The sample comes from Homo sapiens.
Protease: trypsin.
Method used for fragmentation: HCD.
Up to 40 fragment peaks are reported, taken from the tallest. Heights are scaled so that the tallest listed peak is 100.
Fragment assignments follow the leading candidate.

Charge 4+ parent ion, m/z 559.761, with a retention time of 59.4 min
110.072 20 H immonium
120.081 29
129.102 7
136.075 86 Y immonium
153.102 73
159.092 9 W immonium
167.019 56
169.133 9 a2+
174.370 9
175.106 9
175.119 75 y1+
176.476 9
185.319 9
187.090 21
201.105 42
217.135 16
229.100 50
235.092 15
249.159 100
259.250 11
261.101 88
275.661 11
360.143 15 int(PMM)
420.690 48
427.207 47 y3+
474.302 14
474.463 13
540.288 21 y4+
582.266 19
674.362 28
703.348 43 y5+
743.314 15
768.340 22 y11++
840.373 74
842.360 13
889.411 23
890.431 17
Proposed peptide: VPMMLQDQEHHWYLHDR picked at isotope +1
Estimated confidence: probable
Share of listed intensity explained: 30% | Backbone bonds with an ion: 5 of 16 | Source protein: Kallistatin (SERPINA4, P29622) | Protein positions: 243-259 | Organism: Homo sapiens | Neutral mass: 2235.015 Da (M+1 peak) | Residues the ladder does not order: V1-Q6, D7-W12, H15-D16